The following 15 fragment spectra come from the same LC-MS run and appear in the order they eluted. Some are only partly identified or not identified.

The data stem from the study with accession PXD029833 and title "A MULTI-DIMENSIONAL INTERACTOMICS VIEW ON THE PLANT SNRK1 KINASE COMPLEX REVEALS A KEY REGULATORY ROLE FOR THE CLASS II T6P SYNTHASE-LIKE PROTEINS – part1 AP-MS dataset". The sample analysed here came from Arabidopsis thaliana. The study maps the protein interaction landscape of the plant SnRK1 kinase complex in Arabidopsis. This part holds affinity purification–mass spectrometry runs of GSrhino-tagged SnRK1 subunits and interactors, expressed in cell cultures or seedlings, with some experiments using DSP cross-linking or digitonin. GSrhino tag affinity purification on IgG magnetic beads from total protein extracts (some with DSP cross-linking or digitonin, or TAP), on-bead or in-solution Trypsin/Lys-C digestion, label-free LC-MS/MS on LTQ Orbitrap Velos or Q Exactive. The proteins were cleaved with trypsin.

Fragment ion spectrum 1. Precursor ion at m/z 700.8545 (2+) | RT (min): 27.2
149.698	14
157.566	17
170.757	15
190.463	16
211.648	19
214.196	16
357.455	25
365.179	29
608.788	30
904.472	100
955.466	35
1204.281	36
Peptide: no reliable match

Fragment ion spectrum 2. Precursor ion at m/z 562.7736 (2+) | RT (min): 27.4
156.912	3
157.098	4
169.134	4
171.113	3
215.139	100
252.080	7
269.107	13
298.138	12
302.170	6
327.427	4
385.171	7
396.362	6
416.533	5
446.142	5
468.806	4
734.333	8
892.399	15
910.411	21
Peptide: MHPAESVASPV - 85%
Calculated monoisotopic mass: 1123.5332 Da; Precursor error: -0.5 ppm
Fragment ions: 215.139 is y_2; 910.411 is b_9; 892.399 is b_9-H2O; 269.107 is b_2; 298.138 is internal-PAE; 734.333 is b_7-H2O; 385.171 is internal-PAES; 302.170 is y_3; 171.113 is internal-VA

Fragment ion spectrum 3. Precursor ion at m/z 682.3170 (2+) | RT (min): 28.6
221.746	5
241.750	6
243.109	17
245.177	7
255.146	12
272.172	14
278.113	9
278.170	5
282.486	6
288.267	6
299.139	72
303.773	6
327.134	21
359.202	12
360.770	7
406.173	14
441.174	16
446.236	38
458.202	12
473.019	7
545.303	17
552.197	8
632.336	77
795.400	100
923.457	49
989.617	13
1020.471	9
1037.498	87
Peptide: YYNQYSVSSPR - 99%
Calculated monoisotopic mass: 1362.6204 Da; Precursor error: -0.7 ppm
Fragment ions: 795.400 is y_7; 1037.498 is y_9; 632.336 is y_6; 299.139 is a_2; 923.457 is y_8; 446.236 is y_4; 327.134 is b_2; 545.303 is y_5; 243.109 is internal-NQ; 441.174 is b_3; 406.173 is internal-YNQ; 272.172 is y_2; 255.146 is y_2-NH3; 359.202 is y_3; 1020.471 is y_9-NH3; 278.113 is internal-YN

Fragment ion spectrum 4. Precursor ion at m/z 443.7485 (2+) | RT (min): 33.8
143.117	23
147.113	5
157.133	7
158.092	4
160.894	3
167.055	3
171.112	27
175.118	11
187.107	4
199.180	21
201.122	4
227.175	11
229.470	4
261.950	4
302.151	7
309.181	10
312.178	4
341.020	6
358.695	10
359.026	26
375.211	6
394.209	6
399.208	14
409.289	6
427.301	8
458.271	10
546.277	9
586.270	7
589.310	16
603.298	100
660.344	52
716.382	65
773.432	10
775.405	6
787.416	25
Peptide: VALGFSHR - 99%
Calculated monoisotopic mass: 885.4821 Da; Precursor error: +0.4 ppm
Fragment ions: 603.298 is y_5; 716.382 is y_6; 171.112 is b_2; 787.416 is y_7; 143.117 is a_2; 399.208 is y_3; 175.118 is y_1; 358.695 is y_6++; 546.277 is y_4; 302.151 is y_5++; 586.270 is y_5-NH3; 394.209 is y_7++; 312.178 is y_2; 158.092 is y_1-NH3

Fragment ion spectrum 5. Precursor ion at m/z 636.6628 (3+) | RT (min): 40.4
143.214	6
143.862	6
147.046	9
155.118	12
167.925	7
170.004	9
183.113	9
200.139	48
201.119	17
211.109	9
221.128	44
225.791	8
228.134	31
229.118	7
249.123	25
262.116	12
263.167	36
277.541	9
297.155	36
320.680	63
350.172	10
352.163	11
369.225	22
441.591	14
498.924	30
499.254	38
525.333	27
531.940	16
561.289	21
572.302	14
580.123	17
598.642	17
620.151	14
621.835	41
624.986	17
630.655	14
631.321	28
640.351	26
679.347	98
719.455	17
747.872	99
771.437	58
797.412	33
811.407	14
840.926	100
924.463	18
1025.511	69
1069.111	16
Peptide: NLSVHDVFLAGN[Deamidated]DRPPR - 99%
Calculated monoisotopic mass: 1906.9650 Da; Precursor error: +0.8 ppm
Fragment ions: 840.926 is y_15++; 747.872 is y_13++; 679.347 is y_12++; 320.680 is y_5++; 200.139 is a_2; 621.835 is y_11++; 297.155 is b_3-H2O; 263.167 is y_4++; 797.412 is y_14++; 228.134 is b_2; 525.333 is y_4; 640.351 is y_5; 369.225 is y_3; 531.940 is y_14+++; 572.302 is y_10++; 630.655 is precursor-H2O+++; 352.163 is internal-VHD; 211.109 is b_2-NH3

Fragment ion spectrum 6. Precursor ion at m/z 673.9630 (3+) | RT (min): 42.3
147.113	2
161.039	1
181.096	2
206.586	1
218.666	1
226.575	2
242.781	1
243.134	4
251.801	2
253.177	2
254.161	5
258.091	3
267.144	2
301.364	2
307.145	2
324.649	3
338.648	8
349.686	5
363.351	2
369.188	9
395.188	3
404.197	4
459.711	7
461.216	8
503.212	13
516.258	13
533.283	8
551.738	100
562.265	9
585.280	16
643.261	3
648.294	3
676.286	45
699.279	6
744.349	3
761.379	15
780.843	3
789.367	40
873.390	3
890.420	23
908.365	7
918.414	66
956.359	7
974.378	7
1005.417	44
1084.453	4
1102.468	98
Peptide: unassigned

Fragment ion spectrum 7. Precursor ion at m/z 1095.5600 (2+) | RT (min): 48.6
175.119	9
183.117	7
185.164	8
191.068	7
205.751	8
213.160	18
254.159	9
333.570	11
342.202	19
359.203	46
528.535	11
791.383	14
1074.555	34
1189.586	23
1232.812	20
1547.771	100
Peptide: IVEVTTPNFN[Deamidated]GIISVMDPSR - 90%
Calculated monoisotopic mass: 2189.1038 Da; Precursor error: +0.7 ppm
Fragment ions: 359.203 is y_3; 1074.555 is y_10; 1189.586 is y_11; 342.202 is b_3; 213.160 is b_2; 175.119 is y_1; 185.164 is a_2

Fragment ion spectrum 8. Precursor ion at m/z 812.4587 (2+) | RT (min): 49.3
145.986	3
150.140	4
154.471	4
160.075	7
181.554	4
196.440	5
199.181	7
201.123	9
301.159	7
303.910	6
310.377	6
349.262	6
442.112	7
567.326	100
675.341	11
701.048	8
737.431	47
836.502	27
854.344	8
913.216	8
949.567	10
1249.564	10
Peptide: LLGEFDLVGIPPSPR[Methyl] - 35%
Fragment ions: 567.326 is y_5; 737.431 is y_7; 836.502 is y_8; 675.341 is b_6; 199.181 is a_2

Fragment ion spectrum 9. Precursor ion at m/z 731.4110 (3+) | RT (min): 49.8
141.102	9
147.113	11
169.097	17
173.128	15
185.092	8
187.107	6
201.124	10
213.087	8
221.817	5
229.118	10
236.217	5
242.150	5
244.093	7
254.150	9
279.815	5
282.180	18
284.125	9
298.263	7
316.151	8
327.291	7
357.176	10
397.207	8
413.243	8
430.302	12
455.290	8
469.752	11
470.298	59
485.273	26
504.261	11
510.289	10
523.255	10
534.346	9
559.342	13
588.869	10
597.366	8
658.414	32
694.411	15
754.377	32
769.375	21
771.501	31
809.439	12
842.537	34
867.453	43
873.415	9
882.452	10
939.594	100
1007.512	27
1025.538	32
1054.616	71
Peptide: KLQDPN[Deamidated]GLASIDPALVELAVK - 95%
Calculated monoisotopic mass: 2191.2100 Da; Precursor error: +0.5 ppm
Fragment ions: 939.594 is y_9; 1054.616 is y_10; 470.298 is y_9++; 867.453 is b_8; 842.537 is y_8; 1025.538 is b_10; 754.377 is b_7; 658.414 is y_6; 771.501 is y_7; 1007.512 is b_10-H2O; 485.273 is b_4; 282.180 is internal-PAL; 169.097 is internal-PA; 173.128 is internal-SI-CO; 559.342 is y_5; 430.302 is y_4; 469.752 is b_9++; 147.113 is y_1; 504.261 is b_10-H2O++; 229.118 is internal-ID; 357.176 is internal-LQD; 201.124 is internal-SI; 141.102 is internal-PA-CO; 284.125 is internal-DPA; 316.151 is internal-SID; 185.092 is internal-DP-CO; 413.243 is internal-ALVE; 397.207 is internal-IDPA; 455.290 is internal-LVEL; 213.087 is internal-DP; 244.093 is internal-QD; 242.150 is internal-LQ

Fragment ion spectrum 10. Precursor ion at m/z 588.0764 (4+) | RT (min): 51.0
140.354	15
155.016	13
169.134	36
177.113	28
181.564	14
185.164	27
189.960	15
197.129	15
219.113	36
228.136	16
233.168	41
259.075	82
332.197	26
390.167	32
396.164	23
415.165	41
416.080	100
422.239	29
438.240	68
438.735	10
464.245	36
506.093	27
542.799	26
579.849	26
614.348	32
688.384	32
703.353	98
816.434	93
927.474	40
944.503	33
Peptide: LFKPYEPVFAIVQIGSHQFK selected as M+1 - 90%
Calculated monoisotopic mass: 2347.2729 Da
Fragment ions: 703.353 is y_6; 816.434 is y_7; 438.240 is b_7++; 233.168 is a_2; 927.474 is y_8-NH3; 219.113 is internal-FA; 169.134 is internal-PV-CO; 464.245 is y_8-NH3++; 944.503 is y_8; 614.348 is y_11++; 390.167 is internal-PYE; 422.239 is y_3; 332.197 is internal-FAI; 228.136 is internal-VQ; 197.129 is internal-PV

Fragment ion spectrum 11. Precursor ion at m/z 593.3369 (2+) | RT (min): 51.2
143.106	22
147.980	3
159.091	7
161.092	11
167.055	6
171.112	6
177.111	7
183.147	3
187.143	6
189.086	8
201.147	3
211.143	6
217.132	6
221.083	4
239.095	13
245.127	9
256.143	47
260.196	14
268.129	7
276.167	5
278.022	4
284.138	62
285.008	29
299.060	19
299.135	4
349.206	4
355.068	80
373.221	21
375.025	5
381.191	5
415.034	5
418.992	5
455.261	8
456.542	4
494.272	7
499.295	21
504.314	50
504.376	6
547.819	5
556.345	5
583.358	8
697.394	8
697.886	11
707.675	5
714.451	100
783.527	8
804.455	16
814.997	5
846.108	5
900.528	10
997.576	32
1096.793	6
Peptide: STPWPLPFKL - 99%
Calculated monoisotopic mass: 1184.6594 Da; Precursor error: -0.1 ppm
Fragment ions: 714.451 is y_6; 504.314 is y_4; 997.576 is y_8; 373.221 is internal-PFK; 499.295 is y_8++; 260.196 is y_2; 161.092 is a_2; 900.528 is y_7; 583.358 is internal-PLPFK; 455.261 is internal-PLPF; 189.086 is b_2; 494.272 is internal-PWPL; 268.129 is b_3-H2O; 159.091 is imm. W; 381.191 is internal-PWP

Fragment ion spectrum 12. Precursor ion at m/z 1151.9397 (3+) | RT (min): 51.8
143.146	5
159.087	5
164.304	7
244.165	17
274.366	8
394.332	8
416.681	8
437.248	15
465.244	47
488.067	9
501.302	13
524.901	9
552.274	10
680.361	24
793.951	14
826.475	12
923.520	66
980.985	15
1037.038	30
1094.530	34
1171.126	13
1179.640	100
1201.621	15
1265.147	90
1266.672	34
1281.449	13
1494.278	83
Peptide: VLDHPAFQADPVGSIFQHLLSQQPPVEEKPK selected as M+2 - 90%
Calculated monoisotopic mass: 3450.7936 Da
Fragment ions: 1179.640 is y_10; 1265.147 is b_23++; 1494.278 is y_27++; 923.520 is y_8; 465.244 is b_4; 1266.672 is y_11; 1094.530 is b_10; 1037.038 is b_19++; 680.361 is internal-PPVEEK; 244.165 is y_2; 437.248 is a_4; 1171.126 is y_21-NH3++; 501.302 is y_4; 826.475 is y_7

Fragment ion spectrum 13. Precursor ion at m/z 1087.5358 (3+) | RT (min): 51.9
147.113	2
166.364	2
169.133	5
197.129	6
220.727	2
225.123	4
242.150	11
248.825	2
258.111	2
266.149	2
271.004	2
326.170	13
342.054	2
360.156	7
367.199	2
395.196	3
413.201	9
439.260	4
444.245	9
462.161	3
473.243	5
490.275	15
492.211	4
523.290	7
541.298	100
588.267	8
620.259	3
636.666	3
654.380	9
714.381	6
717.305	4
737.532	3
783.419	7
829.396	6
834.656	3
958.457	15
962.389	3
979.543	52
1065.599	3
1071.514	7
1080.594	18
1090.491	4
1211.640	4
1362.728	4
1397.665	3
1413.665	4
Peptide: IQPFDIDELQESFQLNDM[Oxidation]TPVELPPAEK selected as M+1 - 90%
Calculated monoisotopic mass: 3258.5642 Da
Fragment ions: 541.298 is y_5; 979.543 is y_9; 1080.594 is y_10; 958.457 is b_8; 490.275 is y_9++; 326.170 is internal-PVE; 242.150 is b_2; 654.380 is y_6; 444.245 is y_4; 588.267 is internal-PFDID; 523.290 is y_5-H2O; 360.156 is internal-PFD; 783.419 is y_7; 197.129 is internal-PV; 714.381 is b_6; 169.133 is internal-PV-CO; 225.123 is b_2-NH3; 717.305 is internal-PFDIDE; 492.211 is internal-QESF; 1397.665 is b_12-H2O; 266.149 is internal-PPA; 147.113 is y_1

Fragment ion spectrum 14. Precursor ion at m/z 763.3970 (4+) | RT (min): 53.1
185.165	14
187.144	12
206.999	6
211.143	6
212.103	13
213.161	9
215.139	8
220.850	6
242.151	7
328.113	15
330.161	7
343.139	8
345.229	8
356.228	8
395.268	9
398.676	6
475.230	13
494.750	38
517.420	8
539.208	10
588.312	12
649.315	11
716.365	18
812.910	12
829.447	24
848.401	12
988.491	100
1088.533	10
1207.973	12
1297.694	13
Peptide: unknown

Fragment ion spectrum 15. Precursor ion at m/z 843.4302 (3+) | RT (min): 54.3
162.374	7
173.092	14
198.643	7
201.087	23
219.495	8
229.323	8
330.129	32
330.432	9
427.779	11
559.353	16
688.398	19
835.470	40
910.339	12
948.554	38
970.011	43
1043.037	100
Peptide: AEEIFGGDNRDLYVIFEGLITR selected as M+1 - 80% / AEEIFGGDN[Deamidated]RDLYVIFEGLITR - 5%
Fragment ions, assuming the first: 1043.037 is y_18++; 835.470 is y_7; 948.554 is y_8; 330.129 is b_3; 201.087 is b_2; 688.398 is y_6; 559.353 is y_5; 173.092 is a_2